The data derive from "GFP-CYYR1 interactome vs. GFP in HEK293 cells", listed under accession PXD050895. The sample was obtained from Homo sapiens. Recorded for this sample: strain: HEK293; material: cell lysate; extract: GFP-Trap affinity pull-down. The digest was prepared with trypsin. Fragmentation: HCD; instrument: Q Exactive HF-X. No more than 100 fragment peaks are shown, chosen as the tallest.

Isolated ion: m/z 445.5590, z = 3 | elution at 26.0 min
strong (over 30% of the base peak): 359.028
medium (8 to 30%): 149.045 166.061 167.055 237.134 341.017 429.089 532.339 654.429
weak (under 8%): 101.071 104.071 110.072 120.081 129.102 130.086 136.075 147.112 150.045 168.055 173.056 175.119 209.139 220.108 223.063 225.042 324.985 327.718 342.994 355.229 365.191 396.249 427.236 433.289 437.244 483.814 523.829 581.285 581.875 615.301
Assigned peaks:
| m/z | ion |
|---|---|
| 147.112 | y1 +K |
| 365.191 | b3 +HNI |
| 581.285 | b5 +IC |
| 129.102 | y1-H2O |
| 130.086 | y1-NH3 |
| 101.071 | immonium Q |
| 110.072 | immonium H |
Match: HNIICLQNDHK (90%)
Elemental formula: C56H91N19O17S | Precursor error: -0.7 ppm | Matched intensity: 6% | Bond coverage: 3 of 10 | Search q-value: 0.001 | Protein: 26S proteasome non-ATPase regulatory subunit 9 (PSMD9, O00233) | Protein's organism: Homo sapiens | Residues whose order the peaks leave open: H1-I3, I4-C5, L6-H10